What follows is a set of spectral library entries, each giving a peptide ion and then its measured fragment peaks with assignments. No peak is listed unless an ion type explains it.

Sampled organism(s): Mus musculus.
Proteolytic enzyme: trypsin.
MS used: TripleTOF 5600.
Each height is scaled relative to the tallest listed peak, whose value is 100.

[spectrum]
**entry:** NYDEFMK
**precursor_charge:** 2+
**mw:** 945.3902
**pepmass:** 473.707
# mass/charge	Int.	label
102.054	9	immonium E
104.052	9	immonium M
120.080	35	immonium F
129.102	24	y1-H2O
130.085	24	y1-NH3
136.075	56	immonium Y
147.113	47	y1
250.118	82	a2
261.089	13	b2-NH3
278.115	8	b2
278.154	33	y2
392.142	17	DEF internal
425.230	26	y3
536.252	13	y4-H2O
554.265	40	y4
669.259	12	b5
669.295	100	y5
832.354	16	y6
P(correct): 0.99